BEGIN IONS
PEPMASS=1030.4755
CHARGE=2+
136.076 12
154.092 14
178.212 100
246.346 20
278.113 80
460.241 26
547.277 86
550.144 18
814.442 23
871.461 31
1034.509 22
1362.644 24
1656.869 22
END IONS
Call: YNLFC[Carbamidomethyl]AQEYGPAVSPESK 90%
Molecular formula: C92H134N22O30S | Intensity explained: 64% | Cleavages seen: 7 of 17 | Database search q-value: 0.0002 | Protein: Alpha-ketoglutarate-dependent dioxygenase alkB homolog 4 (LOC113504475, A0A7E5WPD9)
Ions assigned: Y immonium = 136.076 | b2 = 278.113 | y4 = 460.241 | y5 = 547.277 | y8 = 814.442 | y9 = 871.461 | y10 = 1034.509 | y13 = 1362.644

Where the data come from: Species listed for the study: Spodoptera frugiperda and Trichoplusia ni. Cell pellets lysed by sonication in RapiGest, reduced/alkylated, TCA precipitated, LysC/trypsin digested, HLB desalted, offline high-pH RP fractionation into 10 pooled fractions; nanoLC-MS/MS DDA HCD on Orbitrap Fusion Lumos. Sample conditions: strain: High Five; material: cells; extract: tryptic peptides, high pH reversed-phase prefractionated; method: MaxQuant Andromeda peak list, HCD FTMS. The proteins were cleaved with trypsin. Multiply charged fragments may be listed at their singly charged m/z, since the data were charge-deconvoluted.